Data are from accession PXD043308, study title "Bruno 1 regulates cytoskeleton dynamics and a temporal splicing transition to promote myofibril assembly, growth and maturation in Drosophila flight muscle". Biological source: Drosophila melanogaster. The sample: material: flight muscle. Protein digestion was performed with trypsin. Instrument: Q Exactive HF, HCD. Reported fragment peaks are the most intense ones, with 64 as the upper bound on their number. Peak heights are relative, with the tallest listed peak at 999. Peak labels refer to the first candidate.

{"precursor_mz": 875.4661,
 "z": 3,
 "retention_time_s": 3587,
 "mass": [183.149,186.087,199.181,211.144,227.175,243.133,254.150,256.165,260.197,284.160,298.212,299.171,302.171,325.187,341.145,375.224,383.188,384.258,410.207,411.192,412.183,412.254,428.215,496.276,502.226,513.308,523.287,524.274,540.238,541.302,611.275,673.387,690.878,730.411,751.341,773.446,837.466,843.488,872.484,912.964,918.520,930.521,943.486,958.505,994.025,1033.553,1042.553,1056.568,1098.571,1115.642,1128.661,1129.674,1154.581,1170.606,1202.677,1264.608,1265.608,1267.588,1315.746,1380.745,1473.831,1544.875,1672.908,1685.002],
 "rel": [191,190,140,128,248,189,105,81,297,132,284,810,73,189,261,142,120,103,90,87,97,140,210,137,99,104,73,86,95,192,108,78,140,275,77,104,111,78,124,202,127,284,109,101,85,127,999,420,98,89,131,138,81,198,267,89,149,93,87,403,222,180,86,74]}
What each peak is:
1042.553 y23^2
299.171 b3
260.197 y2
930.521 y10
730.411 y8
1202.677 y12
341.145 PAGD internal
1473.831 y15
428.215 GQLE internal
541.302 b5
186.087 GQ internal
243.133 LE internal
1544.875 y16
375.224 y3
412.254 b4
284.160 TIS-18 internal
1033.553 y23-18^2
872.484 y19^2
384.258 a4
958.505 y21^2
1098.571 y24-17^2
412.183 PAGDA internal
1115.642 y11
1315.746 y13
524.274 b5-17
1672.908 y18
994.025 y22^2
843.488 y9
673.387 y7
302.171 TIS internal
523.287 b5-18
Proposed peptides: {"LGQLEPAGDAGAAGTISK[Carbamidomethyl]SIGGGAIDIK": "very likely"}
Formula: C112H190N32O40 | Calculated monoisotopic mass: 2623.3817 Da | Precursor error: -2.0 ppm | Share of listed intensity explained: 56% | Bond coverage: 18 of 27 | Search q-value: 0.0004 | Observed mass: 2623.376 Da | Order not fixed by the main ion series: L1-Q3, G8-D9, G11-A12, G14-T15, G22-I25, I27-K28